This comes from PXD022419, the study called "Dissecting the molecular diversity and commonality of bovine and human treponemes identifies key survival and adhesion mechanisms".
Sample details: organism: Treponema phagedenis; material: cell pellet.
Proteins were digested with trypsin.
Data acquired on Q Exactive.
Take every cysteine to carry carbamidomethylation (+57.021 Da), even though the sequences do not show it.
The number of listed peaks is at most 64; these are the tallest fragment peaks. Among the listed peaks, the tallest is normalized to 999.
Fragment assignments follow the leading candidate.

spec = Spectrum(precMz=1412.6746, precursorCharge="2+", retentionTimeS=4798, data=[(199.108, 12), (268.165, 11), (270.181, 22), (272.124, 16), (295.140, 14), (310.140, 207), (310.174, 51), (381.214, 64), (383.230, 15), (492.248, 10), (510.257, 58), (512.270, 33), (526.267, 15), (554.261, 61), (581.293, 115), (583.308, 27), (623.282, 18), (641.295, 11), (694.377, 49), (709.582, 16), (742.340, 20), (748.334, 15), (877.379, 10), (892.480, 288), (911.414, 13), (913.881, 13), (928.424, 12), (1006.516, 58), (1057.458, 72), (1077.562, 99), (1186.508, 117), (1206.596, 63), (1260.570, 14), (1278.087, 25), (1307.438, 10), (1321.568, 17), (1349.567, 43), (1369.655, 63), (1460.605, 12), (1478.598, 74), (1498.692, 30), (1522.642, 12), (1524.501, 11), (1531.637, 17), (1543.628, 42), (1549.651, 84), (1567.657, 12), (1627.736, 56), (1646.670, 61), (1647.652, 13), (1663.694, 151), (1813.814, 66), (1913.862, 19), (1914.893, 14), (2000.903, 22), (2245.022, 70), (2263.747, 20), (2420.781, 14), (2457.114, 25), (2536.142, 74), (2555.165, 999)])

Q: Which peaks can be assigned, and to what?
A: 310.17 is y_2 +YK, 381.21 is y_3 +A, 510.26 is y_4 +E, 581.29 is y_5 +A, 694.38 is y_6 +L, 892.48 is y_8 +PT, 1006.52 is y_9 +N, 1077.56 is y_10 +A, 1206.60 is y_11 +E, 1369.66 is y_12 +Y, 1498.69 is y_13 +E, 1627.74 is y_14 +E, 1813.81 is y_15 +W, 1914.89 is y_16 +T, 2555.17 is y_22, 1278.09 is y_22++, 270.18 is b_3 +GLV, 492.25 is y_4-H2O, 199.11 is internal PT, 272.12 is internal AEA, 310.14 is internal PPD, 383.23 is internal PTLA, 512.27 is internal PTLAE, 554.26 is internal PPDPF, 583.31 is internal PTLAEA, 641.30 is internal PPDPFS, 748.33 is internal PFSTWE

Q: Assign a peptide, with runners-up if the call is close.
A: GLVPPDPFSTWEEYEANPTLAEAYK
Reliability: very high
Lower-ranked matches: nothing close

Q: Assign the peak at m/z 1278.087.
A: It is y_22++ at m/z 1278.087: the last 22 residues (PPDPFSTWEEYEANPTLAEAYK), charge 2+.

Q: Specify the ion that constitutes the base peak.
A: m/z 2555.165: y_22, the last 22 residues (PPDPFSTWEEYEANPTLAEAYK), charge 1+.